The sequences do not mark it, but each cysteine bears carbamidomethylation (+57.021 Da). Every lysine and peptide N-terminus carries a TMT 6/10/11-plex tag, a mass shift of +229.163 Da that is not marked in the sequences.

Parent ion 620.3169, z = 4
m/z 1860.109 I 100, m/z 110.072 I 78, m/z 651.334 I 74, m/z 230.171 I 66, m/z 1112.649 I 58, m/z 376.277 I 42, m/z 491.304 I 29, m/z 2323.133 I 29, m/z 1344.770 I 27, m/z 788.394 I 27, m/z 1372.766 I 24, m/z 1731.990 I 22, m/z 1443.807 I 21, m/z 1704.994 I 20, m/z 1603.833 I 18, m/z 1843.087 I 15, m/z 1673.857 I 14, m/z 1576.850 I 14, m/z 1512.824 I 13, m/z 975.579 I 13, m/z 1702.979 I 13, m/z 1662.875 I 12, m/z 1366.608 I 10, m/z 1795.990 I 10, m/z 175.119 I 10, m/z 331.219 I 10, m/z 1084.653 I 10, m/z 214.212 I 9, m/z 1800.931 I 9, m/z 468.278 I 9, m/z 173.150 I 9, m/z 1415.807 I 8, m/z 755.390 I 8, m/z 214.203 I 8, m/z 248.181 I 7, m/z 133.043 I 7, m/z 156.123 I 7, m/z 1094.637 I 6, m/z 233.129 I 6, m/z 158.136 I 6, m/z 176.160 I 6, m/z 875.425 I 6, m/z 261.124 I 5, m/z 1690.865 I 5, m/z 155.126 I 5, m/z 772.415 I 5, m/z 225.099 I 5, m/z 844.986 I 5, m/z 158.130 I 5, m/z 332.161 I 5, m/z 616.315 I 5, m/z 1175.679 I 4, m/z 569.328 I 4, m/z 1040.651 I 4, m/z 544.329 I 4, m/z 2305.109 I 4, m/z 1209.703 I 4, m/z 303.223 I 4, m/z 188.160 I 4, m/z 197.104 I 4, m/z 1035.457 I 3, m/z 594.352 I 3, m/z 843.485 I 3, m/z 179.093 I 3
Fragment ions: 376.28 y1 +K | 491.30 y2 +D | 651.33 y3 +C | 788.39 y4 +H | 875.43 y5 +S | 1035.46 y6 +C | 1366.61 y9 +PYA | 331.22 b1 +T | 468.28 b2 +H | 569.33 b3 +T | 755.39 b5 +GE | 1112.65 b6 +K | 1209.70 b7 +P | 1372.77 b8 +Y | 1443.81 b9 +A | 1603.83 b10 +C | 1690.87 b11 +S | 1094.64 b6-H2O | 303.22 a1 | 1084.65 a6 | 1344.77 a8 | 1415.81 a9 | 1662.88 a11 | 197.10 int. SH-CO | 225.10 int. SH | 233.13 int. PY-CO | 261.12 int. PY | 332.16 int. PYA | 544.33 int. GEK | 110.07 imm(H) | 133.04 imm(C(cam)) | 230.17 tag ion
Candidate: THTGEKPYACSHCDK (99%)
Theoretical neutral mass: 2477.2400 Da
Explained intensity: 61%
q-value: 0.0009
Protein match: Transcriptional repressor CTCF (CTCF, P49711)
Species: Homo sapiens

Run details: The sample comes from Homo sapiens. Recorded for this sample: strain: iPSC line with NKX2-1 GFP and SFTPC tdTomato reporters; material: iPSC-derived alveolar epithelial type 2 cells; genotype: doxycycline-inducible KRAS G12D in AAVS1; extract: whole proteome; tmt mix: doxycycline vs vehicle. Proteins were digested with trypsin. Which instrument? Q Exactive HF-X. Processing: isotope clusters collapsed and converted to charge 1; other peaks left as measured.